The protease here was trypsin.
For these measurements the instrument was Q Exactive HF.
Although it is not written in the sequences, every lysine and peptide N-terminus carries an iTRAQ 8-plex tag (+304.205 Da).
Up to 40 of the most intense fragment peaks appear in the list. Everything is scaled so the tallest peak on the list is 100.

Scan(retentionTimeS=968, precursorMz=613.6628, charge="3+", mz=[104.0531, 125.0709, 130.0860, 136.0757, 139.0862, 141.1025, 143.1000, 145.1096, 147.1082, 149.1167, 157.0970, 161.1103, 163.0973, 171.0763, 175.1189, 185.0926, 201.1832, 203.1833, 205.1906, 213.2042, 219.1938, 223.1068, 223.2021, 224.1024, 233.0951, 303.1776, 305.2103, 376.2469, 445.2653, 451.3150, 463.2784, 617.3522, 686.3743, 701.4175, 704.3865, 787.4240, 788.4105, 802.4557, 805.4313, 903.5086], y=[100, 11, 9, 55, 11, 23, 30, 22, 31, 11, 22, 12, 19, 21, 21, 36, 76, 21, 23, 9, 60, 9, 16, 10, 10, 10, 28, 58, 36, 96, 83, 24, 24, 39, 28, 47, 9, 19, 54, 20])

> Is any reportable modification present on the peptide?
None to report.

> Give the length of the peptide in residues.
12 residues in total.

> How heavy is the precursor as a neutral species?
A neutral mass of 1837.967 Da follows from (m/z − 1.00728) × 3.

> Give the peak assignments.
- y1 +K, 451.3150
- y4 +TSY, 802.4557
- y5 +T, 903.5086
- b1 +A, 376.2469
- b2 +S, 463.2784
- b4 +PG, 617.3522
- b5 +S, 704.3865
- b6 +T, 805.4313
- b2-H2O, 445.2653
- b5-H2O, 686.3743
- b6-H2O, 787.4240
- int(SP-CO), 157.0970
- int(SP), 185.0926
- int(TM), 233.0951
- M immonium, 104.0531
- Y immonium, 136.0757
- whole tag, 305.2103

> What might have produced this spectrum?
1. ASPGSTMTTSYK | 99%

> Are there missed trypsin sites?
Count: 0.